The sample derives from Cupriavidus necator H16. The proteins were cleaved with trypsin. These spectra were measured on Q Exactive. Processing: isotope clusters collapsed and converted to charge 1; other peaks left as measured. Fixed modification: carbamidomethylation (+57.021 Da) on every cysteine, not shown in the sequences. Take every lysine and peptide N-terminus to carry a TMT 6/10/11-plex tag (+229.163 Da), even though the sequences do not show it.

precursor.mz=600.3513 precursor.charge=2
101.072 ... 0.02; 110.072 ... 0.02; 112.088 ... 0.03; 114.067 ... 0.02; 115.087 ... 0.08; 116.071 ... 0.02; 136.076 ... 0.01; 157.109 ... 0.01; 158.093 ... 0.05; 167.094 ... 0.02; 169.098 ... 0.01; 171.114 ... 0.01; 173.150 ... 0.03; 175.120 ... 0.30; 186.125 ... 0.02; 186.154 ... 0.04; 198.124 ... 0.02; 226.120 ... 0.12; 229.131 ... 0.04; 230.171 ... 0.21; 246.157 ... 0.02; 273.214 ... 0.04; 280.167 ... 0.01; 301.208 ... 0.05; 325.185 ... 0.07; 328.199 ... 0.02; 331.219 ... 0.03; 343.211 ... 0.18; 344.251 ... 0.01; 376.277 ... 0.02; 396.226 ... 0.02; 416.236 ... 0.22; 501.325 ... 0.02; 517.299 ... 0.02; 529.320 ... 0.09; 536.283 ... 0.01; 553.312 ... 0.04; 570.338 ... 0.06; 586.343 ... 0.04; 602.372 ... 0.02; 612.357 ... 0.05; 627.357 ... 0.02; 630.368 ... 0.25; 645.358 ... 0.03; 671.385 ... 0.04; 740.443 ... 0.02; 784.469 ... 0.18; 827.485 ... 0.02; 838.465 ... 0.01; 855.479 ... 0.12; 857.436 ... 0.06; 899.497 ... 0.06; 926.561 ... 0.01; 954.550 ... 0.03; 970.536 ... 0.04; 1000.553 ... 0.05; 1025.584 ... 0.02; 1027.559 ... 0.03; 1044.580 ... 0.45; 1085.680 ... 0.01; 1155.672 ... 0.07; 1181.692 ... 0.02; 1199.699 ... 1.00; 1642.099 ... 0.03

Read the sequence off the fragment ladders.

Given a precursor m/z of 600.3513 and a charge of 2+, the neutral mass equals 1198.688 Da.

y series | from C-terminus | start H2O + H+ (19.018):
y1 175.120: +156.102 = R
y2 246.157: +71.037 = A
y? 570.338: +324.181 = residues not identified by this step
y? 671.385: +101.047 = T
y? 784.469: +113.084 = L/I
y? 899.497: +115.028 = D
Gap from the last y ion to MH+: 300.20 = A with the terminal +229.16

b-ion series, N-terminus onward, starting at 1.007 (a proton):
b1 301.208: +300.201 = A with the terminal +229.16
b2 416.236: +115.028 = D
b3 529.320: +113.084 = L/I
b4 630.368: +101.048 = T
b6 855.479: +225.111 = a mass that would fit P + Q
b7 954.550: +99.071 = V
b8 1025.584: +71.034 = A
The whole peptide (MH+ - H2O) lies 156.10 above the last b ion, matching R

These singly charged ions give only part of the sequence: ADLT{225.111}VAR. Each L may be isoleucine.

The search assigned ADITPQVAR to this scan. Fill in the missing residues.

Gap 225.111 -> PQ (225.111)
Total: 1198.687 Da calculated, 1198.688 Da from the precursor.

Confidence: secure
Peak assignments:
ion	m/z
imm Q	101.072
imm R-17	112.088
y1-18	157.109
y1-17	158.093
y1	175.120
y2-17	229.131
whole tag	230.171
y2	246.157
a1	273.214
b1	301.208
y3-17	328.199
int(PQVA)	396.226
b2	416.236
a3	501.325
b3	529.320
y5-17	553.312
y5	570.338
a4	602.372
b4-18	612.357
b4	630.368
y6	671.385
y7	784.469
a6	827.485
b6	855.479
y8	899.497
b7	954.550
b8	1025.584
precursor	1199.699